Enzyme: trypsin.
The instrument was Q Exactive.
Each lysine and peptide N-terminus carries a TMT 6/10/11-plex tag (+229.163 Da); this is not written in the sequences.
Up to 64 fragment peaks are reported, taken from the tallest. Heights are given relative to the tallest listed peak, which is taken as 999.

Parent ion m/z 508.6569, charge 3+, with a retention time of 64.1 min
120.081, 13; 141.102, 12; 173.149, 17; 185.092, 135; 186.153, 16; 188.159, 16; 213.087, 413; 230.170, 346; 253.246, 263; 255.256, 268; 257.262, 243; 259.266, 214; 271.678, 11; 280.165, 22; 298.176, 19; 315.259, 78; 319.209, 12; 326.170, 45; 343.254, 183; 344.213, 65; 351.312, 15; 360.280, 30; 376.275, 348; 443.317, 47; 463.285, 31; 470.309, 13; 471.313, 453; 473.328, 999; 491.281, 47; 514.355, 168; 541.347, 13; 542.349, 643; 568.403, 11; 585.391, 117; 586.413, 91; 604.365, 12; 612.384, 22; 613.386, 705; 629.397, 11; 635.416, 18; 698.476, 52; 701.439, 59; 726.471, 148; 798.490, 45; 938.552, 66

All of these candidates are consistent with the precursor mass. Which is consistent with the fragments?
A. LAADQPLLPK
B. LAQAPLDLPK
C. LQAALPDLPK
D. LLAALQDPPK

LQAALPDLPK, choice C.

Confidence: 0.99
What each peak is:
376.28: y1
473.33: y2
586.41: y3
701.44: y4
798.49: y5
343.25: b1
471.31: b2
542.35: b3
613.39: b4
726.47: b5
938.55: b7
568.40: y3-H2O
315.26: a1
443.32: a2
514.36: a3
585.39: a4
698.48: a5
185.09: int(PD-CO)
213.09: int(PD)
326.17: int(LPD)
230.17: tag ion